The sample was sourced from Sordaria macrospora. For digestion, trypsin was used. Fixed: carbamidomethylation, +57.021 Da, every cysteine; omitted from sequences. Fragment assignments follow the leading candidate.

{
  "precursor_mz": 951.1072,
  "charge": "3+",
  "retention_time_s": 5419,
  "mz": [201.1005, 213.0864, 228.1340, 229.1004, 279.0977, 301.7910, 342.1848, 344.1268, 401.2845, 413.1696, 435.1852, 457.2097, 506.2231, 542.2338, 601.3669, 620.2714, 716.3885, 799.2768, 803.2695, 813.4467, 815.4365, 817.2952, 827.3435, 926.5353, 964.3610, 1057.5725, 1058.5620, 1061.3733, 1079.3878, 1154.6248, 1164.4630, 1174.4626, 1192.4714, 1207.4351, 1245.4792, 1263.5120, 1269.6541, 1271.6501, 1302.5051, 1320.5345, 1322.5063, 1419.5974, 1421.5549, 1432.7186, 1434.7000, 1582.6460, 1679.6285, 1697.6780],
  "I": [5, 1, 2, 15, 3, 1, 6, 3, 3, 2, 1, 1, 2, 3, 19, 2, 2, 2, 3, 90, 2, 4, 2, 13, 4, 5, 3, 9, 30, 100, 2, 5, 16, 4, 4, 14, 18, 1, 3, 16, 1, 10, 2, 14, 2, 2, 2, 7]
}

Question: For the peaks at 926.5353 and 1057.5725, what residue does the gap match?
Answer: Observed 131.0372, residue mass 131.0405, matched to methionine (M).

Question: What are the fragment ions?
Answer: 401.2845 [y3 +ILR] | 601.3669 [y5 +AE] | 716.3885 [y6 +D] | 813.4467 [y7 +P] | 926.5353 [y8 +I] | 1057.5725 [y9 +M] | 1154.6248 [y10 +P] | 1269.6541 [y11 +D] | 1432.7186 [y12 +Y] | 542.2338 [b4] | 817.2952 [b6 +CD] | 964.3610 [b7 +F] | 1079.3878 [b8 +D] | 1192.4714 [b9 +I] | 1263.5120 [b10 +A] | 1320.5345 [b11 +G] | 1419.5974 [b12 +V] | 1582.6460 [b13 +Y] | 1697.6780 [b14 +D] | 799.2768 [b6-H2O] | 1061.3733 [b8-H2O] | 1174.4626 [b9-H2O] | 1302.5051 [b11-H2O] | 213.0864 [int(DP)] | 228.1340 [int(AGV)] | 229.1004 [int(PM)] | 279.0977 [int(YD)] | 342.1848 [int(PMI)] | 344.1268 [int(DPM)] | 413.1696 [int(PDAE)] | 435.1852 [int(GVYD)] | 457.2097 [int(DPMI)]

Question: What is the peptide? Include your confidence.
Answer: EFHQCDFDIAGVYDPMIPDAEILR
Assignment confidence: firm

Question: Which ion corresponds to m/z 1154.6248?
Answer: You are looking at y10 at m/z 1154.6248, which corresponds to the last 10 residues (PMIPDAEILR), charge 1+.

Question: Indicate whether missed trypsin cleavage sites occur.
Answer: Zero.

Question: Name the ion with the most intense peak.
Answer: The ion y10 accounts for m/z 1154.6248: the last 10 residues (PMIPDAEILR), charge 1+.

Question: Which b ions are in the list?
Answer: b4, b6, b7, b8, b9, b10, b11, b12, b13 and b14.